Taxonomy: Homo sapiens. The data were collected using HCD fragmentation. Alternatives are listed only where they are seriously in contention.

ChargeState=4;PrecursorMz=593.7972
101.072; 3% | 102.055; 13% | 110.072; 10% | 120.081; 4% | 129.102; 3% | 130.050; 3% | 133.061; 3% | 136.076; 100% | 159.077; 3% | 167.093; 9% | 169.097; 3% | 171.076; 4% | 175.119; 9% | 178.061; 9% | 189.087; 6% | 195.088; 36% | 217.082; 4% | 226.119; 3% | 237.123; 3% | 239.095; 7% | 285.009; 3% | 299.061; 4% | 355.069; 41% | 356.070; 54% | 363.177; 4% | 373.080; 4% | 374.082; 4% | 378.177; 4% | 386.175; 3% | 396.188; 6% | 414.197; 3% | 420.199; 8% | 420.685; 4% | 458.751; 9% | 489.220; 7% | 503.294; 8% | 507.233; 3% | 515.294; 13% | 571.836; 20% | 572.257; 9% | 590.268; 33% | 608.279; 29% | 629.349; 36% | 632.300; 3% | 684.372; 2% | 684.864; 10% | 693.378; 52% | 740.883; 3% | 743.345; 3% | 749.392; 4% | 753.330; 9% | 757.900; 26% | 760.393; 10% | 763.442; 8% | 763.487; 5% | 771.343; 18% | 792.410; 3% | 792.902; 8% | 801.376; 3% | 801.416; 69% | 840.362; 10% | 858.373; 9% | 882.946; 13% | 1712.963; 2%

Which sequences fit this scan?
#1 GHPAGSTYSEQDILRQELNTR - 99%

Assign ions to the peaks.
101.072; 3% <Imm-Q> | 102.055; 13% <Imm-E> | 110.072; 10% <Imm-H> | 120.081; 4% <none> | 129.102; 3% <none> | 130.050; 3% <none> | 133.061; 3% <none> | 136.076; 100% <Imm-Y> | 159.077; 3% <none> | 167.093; 9% <a2> | 169.097; 3% <internal PA> | 171.076; 4% <internal ST-H2O> | 175.119; 9% <y1> | 178.061; 9% <none> | 189.087; 6% <internal ST> | 195.088; 36% <b2> | 217.082; 4% <internal SE> | 226.119; 3% <internal PAG> | 237.123; 3% <none> | 239.095; 7% <none> | 285.009; 3% <none> | 299.061; 4% <none> | 355.069; 41% <none> | 356.070; 54% <none> | 363.177; 4% <b4> | 373.080; 4% <none> | 374.082; 4% <none> | 378.177; 4% <none> | 386.175; 3% <b8++> | 396.188; 6% <none> | 414.197; 3% <internal PAGST> | 420.199; 8% <b5> | 420.685; 4% <b9-H2O++> | 458.751; 9% <y7++> | 489.220; 7% <b6-H2O> | 503.294; 8% <y4> | 507.233; 3% <b6> | 515.294; 13% <y8++> | 571.836; 20% <y9++> | 572.257; 9% <none> | 590.268; 33% <b7-H2O> | 608.279; 29% <b7> | 629.349; 36% <y10++> | 632.300; 3% <none> | 684.372; 2% <y11-H2O++> | 684.864; 10% <y11-NH3++> | 693.378; 52% <y11++> | 740.883; 3% <none> | 743.345; 3% <a8> | 749.392; 4% <y12-NH3++> | 753.330; 9% <b8-H2O> | 757.900; 26% <y12++> | 760.393; 10% <y6> | 763.442; 8% <none> | 763.487; 5% <none> | 771.343; 18% <b8> | 792.410; 3% <y13-H2O++> | 792.902; 8% <y13-NH3++> | 801.376; 3% <none> | 801.416; 69% <y13++> | 840.362; 10% <b9-H2O> | 858.373; 9% <b9> | 882.946; 13% <y14++> | 1712.963; 2% <none>

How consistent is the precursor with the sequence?
theoretical_mz=593.7952; error=+3.4 ppm.

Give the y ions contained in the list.
y1, y4, y6, y7, y8, y9, y10, y11, y12, y13 and y14.